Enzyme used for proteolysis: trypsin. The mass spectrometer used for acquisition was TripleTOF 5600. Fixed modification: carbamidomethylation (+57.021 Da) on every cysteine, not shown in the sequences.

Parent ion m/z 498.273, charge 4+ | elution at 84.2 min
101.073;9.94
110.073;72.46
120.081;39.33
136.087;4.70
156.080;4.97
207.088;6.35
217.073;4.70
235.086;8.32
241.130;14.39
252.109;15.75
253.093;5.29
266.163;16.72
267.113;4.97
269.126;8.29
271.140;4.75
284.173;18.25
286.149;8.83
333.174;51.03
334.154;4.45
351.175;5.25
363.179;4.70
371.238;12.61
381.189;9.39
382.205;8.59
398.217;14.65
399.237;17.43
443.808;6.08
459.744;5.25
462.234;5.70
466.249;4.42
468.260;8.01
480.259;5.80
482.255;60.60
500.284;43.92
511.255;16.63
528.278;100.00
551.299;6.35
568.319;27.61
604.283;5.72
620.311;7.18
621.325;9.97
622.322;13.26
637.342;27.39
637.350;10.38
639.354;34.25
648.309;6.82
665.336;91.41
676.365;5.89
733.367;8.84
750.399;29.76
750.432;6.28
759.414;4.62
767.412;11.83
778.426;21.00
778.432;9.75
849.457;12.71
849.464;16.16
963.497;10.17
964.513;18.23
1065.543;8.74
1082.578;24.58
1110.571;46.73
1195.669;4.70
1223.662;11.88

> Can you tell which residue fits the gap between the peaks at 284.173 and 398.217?
Subtraction gives 114.044, which matches the residue mass of asparagine (N) (114.043).

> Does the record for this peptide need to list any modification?
No, nothing to report.

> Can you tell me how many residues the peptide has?
17 amino acid residues.

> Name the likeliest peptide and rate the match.
RELEHLANFLQAAVNHK - almost certain, 99%

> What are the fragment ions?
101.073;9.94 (n/a)
110.073;72.46 (imm H)
120.081;39.33 (imm F)
136.087;4.70 (n/a)
156.080;4.97 (n/a)
207.088;6.35 (n/a)
217.073;4.70 (n/a)
235.086;8.32 (n/a)
241.130;14.39 (n/a)
252.109;15.75 (NH internal)
253.093;5.29 (n/a)
266.163;16.72 (y2-H2O)
267.113;4.97 (n/a)
269.126;8.29 (b2-NH3)
271.140;4.75 (QAA internal)
284.173;18.25 (y2)
286.149;8.83 (b2)
333.174;51.03 (b5²⁺)
334.154;4.45 (n/a)
351.175;5.25 (VNH internal)
363.179;4.70 (n/a)
371.238;12.61 (a3)
381.189;9.39 (y3-NH3)
382.205;8.59 (b3-NH3)
398.217;14.65 (y3)
399.237;17.43 (b3)
443.808;6.08 (n/a)
459.744;5.25 (n/a)
462.234;5.70 (n/a)
466.249;4.42 (n/a)
468.260;8.01 (n/a)
480.259;5.80 (y4-NH3)
482.255;60.60 (b8²⁺)
500.284;43.92 (a4)
511.255;16.63 (b4-NH3)
528.278;100.00 (b4)
551.299;6.35 (y5-NH3)
568.319;27.61 (y5)
604.283;5.72 (n/a)
620.311;7.18 (n/a)
621.325;9.97 (n/a)
622.322;13.26 (y6-NH3)
637.342;27.39 (a5)
637.350;10.38 (n/a)
639.354;34.25 (y6)
648.309;6.82 (b5-NH3)
665.336;91.41 (b5)
676.365;5.89 (b11²⁺)
733.367;8.84 (n/a)
750.399;29.76 (y7-NH3)
750.432;6.28 (n/a)
759.414;4.62 (n/a)
767.412;11.83 (y7)
778.426;21.00 (b6)
778.432;9.75 (n/a)
849.457;12.71 (b7)
849.464;16.16 (n/a)
963.497;10.17 (b8)
964.513;18.23 (n/a)
1065.543;8.74 (n/a)
1082.578;24.58 (a9)
1110.571;46.73 (b9)
1195.669;4.70 (n/a)
1223.662;11.88 (b10)

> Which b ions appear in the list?
b2, b3, b4, b5, b6, b7, b8, b9, b10 and b11.

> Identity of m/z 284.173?
That's y2 at m/z 284.173, in other words the last 2 residues (HK), charge 1+.

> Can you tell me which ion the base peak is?
You are looking at b4 at m/z 528.278, which corresponds to the first 4 residues (RELE), charge 1+.

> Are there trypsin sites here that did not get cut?
1 (after R1).